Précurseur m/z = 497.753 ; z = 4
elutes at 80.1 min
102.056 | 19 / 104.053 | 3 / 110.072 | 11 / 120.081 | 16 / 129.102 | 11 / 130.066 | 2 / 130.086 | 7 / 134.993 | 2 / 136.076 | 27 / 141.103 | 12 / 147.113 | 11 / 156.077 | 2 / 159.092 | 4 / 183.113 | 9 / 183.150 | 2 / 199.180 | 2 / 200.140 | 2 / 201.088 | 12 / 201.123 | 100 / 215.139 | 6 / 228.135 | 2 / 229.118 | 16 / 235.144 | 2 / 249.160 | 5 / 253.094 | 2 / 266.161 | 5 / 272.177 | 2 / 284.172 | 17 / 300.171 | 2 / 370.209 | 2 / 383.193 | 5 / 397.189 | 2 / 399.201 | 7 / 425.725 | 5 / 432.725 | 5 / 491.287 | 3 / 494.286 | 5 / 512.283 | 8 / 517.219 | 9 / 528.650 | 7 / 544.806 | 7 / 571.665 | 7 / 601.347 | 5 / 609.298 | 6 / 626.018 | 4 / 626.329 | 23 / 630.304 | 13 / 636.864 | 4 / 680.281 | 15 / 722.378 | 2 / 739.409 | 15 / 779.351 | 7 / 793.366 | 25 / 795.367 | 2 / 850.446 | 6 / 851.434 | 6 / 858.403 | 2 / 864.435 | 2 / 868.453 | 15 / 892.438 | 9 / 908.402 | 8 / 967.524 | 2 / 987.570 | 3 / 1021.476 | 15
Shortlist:
1) DLINRMDYVEINIDHK [high]
Share of listed intensity explained: 62%
Protein match: Vigilin (Hdlbp, Q8VDJ3)
Location: 430-445
Taxon: Mus musculus
Precursor neutral mass: 1986.983 Da
Order taken from the database: D1-L2, I3-Y8
Matched peaks: 201.123 a2, 136.076 immonium Y, 626.329 y5, 102.056 immonium E, 284.172 y2, 229.118 b2, 739.409 y6, 1021.476 b8, 868.453 y7, 110.072 immonium H, 147.113 y1, 129.102 y1-H2O, 517.219 int(NRMD), 512.283 y4, 130.086 y1-NH3, 399.201 y3, 609.298 y5-NH3, 850.446 y7-H2O, 851.434 y7-NH3, 266.161 y2-H2O, 425.725 y7-H2O++, 104.053 immonium M, 200.140 int(IN-CO), 370.209 y6++, 228.135 int(IN), 722.378 y6-NH3, 253.094 int(DH), 967.524 y8

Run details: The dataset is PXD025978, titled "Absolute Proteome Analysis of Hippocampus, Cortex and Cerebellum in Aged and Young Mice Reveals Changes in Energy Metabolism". Species: Mus musculus. Sample details: strain: C57BL/10J; extract: SDS lysate, MED FASP LysC and trypsin digest. Proteolytic enzyme: trypsin. Measured on Q Exactive HF (HCD).